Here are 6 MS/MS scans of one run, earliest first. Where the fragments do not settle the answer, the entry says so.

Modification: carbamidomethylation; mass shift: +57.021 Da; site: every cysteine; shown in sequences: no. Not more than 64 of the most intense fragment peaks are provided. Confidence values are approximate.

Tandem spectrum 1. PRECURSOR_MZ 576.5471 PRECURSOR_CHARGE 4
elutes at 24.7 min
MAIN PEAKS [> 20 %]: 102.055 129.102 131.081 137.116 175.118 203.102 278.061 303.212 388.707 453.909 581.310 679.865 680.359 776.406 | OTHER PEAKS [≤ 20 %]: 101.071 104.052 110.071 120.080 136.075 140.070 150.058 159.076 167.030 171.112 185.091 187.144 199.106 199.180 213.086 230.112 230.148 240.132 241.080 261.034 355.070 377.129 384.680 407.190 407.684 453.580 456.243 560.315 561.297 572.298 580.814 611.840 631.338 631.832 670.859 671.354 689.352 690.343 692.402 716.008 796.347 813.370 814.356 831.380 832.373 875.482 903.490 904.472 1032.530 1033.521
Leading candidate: ETQEKNTLPTKETIEQ(deam)EKR
Est. probability: 0.40
Other possibilities: ETQEKN(deam)TLPTKETIEQEKR 0.30; ETQ(deam)EKNTLPTKETIEQEKR 0.15; ETQEKNTLPTKETIEQEKR via the M+1 peak 0.10
Peak annotations (best match):
101.071  immonium Q
102.055  a1
175.118  y1
203.102  a2
213.086  b2-18
303.212  y2
407.190  b7-18^2+
407.684  b7-17^2+
453.909  y11^3+
456.243  PTKE internal
561.297  y4
572.298  p-17^4+
581.310  y9^2+
631.832  y10^2+
671.354  y11-18^2+
680.359  y11^2+
690.343  y5
813.370  b7-18
814.356  b7-17
831.380  b7
904.472  y7
1033.521  y8

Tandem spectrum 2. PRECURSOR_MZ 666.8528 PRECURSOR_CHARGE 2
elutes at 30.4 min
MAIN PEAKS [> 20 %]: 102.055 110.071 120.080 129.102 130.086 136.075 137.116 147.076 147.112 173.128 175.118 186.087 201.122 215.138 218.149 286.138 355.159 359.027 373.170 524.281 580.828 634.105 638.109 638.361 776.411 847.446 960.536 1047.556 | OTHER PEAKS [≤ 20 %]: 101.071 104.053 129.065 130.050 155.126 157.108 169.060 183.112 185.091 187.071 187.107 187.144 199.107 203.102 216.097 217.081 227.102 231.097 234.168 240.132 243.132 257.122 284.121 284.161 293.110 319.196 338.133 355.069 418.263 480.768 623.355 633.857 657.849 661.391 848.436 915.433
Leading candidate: (carb)-ELSLADKDVTAK
Est. probability: 0.99
Other possibilities: none found
Peak annotations:
102.055  immonium E
129.102  y1-18
130.086  y1-17
147.112  y1
201.122  y2-17
218.149  y2
286.138  b2
319.196  y3
355.159  b3-18
373.170  b3
418.263  y4
480.768  y9^2+
524.281  y10^2+
580.828  y11^2+
657.849  p-18^2+
661.391  y6
776.411  y7
847.446  y8
915.433  b8
960.536  y9
1047.556  y10

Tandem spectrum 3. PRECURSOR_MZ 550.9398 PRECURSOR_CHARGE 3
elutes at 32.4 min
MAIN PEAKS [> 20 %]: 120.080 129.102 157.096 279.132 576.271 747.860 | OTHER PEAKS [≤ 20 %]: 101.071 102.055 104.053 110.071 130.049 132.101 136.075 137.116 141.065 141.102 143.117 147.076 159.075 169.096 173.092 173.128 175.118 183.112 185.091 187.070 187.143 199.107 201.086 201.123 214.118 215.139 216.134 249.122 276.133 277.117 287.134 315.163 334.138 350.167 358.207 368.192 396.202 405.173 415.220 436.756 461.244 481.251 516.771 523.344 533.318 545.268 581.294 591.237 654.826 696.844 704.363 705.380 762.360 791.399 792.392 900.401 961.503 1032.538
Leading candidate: GVGEFEAGISKN(deam)GQTR
Est. probability: 0.99
Other possibilities: none found
Peak annotations:
101.071  immonium Q
102.055  immonium E
120.080  immonium F
129.102  a2
157.096  b2
159.075  GE-28 internal
173.092  EA-28 internal
173.128  IS-28 internal
175.118  y1
183.112  IS-18 internal
187.070  GE internal
201.086  EA internal
201.123  IS internal
214.118  b3
216.134  SK internal
249.122  EF-28 internal
277.117  EF internal
287.134  GQT internal
334.138  GEF internal
396.202  y7^2+
405.173  FEAG internal
461.244  y4
481.251  y9^2+
516.771  y10^2+
545.268  p-17^3+
576.271  y5
581.294  y11^2+
654.826  y12^2+
704.363  y6
747.860  y14^2+
791.399  y7
961.503  y9
1032.538  y10

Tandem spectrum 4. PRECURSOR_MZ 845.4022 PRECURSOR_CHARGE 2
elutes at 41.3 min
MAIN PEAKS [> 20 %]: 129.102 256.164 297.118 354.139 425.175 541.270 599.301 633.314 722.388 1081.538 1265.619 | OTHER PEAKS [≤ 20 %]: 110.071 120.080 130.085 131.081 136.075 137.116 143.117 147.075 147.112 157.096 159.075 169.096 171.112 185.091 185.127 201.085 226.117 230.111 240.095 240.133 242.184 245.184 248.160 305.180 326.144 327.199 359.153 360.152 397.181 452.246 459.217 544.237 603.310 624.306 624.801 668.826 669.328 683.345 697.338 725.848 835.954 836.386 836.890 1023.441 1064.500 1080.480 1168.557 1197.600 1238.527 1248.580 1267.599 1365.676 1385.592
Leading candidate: (pyro)-QQGGAPSPFDRNFGTK
Est. probability: 0.99
Other possibilities: none found
Peak annotations:
120.080  immonium F
129.102  y1-18
130.085  y1-17
131.081  GT-28 internal
147.112  y1
157.096  PS-28 internal
159.075  GT internal
169.096  AP internal
185.091  PS internal
226.117  GAP internal
240.095  b2
248.160  y2
297.118  b3
305.180  y3
326.144  a4
354.139  b4
360.152  PFD internal
397.181  a5
425.175  b5
452.246  y4
541.270  y9^2+
544.237  PSPFD internal
624.306  y11-18^2+
624.801  y11-17^2+
633.314  y11^2+
668.826  y12^2+
697.338  y13^2+
722.388  y6
725.848  y14^2+
836.386  p-18^2+
836.890  p-17^2+
1064.500  y9-17
1081.538  y9
1168.557  y10
1238.527  b12
1248.580  y11-17
1265.619  y11
1385.592  b13

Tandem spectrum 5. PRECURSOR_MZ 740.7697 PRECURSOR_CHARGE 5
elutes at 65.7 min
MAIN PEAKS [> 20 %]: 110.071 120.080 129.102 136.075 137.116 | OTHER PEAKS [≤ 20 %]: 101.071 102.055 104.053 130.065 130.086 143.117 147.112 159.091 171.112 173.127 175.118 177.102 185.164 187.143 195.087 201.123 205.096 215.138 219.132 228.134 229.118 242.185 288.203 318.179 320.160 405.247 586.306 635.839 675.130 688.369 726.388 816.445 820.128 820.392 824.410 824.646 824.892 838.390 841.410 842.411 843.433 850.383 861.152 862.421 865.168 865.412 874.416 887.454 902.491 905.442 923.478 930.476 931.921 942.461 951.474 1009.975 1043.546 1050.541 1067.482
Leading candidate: LKYPIEHGIITNWDDMEKIWHHTFYNELR via the M+1 peak
Est. probability: 0.90
Other possibilities: none found
Peak annotations:
102.055  immonium E
104.053  immonium M
110.071  immonium H
120.080  immonium F
136.075  immonium Y
159.091  immonium W
175.118  y1
242.185  b2
288.203  y2
405.247  b3
841.410  y6
842.411  y6 isotope
942.461  y7
1009.975  y15^2+
1067.482  y16^2+

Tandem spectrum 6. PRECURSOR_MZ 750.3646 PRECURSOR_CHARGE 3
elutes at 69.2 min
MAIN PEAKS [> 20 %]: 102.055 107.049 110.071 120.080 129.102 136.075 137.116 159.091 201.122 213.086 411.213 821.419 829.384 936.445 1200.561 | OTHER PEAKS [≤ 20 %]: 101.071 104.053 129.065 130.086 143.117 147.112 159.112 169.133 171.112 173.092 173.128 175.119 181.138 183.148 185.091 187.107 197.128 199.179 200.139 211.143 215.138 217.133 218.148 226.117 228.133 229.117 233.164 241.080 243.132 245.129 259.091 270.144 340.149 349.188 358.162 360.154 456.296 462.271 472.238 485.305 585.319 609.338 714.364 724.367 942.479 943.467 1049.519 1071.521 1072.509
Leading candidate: KDIDIEDLEELDPDFIMAK
Est. probability: 0.99
Other possibilities: none found
Peak annotations:
102.055  immonium E
104.053  immonium M
120.080  immonium F
129.102  y1-18
130.086  y1-17
147.112  y1
200.139  y2-18
201.122  y2-17
218.148  y2
226.117  b2-18
340.149  DIE-18 internal
349.188  y3
358.162  DIE internal
360.154  PDF internal
411.213  y7^2+
462.271  y4
472.238  b4
585.319  b5
609.338  y5
714.364  b6
724.367  y6
821.419  y7
829.384  b7
936.445  y8
942.479  b8
1049.519  y9
1071.521  b9
1200.561  b10

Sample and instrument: Biological source: Homo sapiens. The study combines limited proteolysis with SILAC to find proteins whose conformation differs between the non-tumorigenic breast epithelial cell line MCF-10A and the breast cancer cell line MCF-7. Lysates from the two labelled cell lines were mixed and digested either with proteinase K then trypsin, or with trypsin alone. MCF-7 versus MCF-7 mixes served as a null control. Experimental condition: material: cell lysate; method: SILAC, Q Exactive; silac pair: MCF-10A vs MCF-7. Fragmentation: HCD.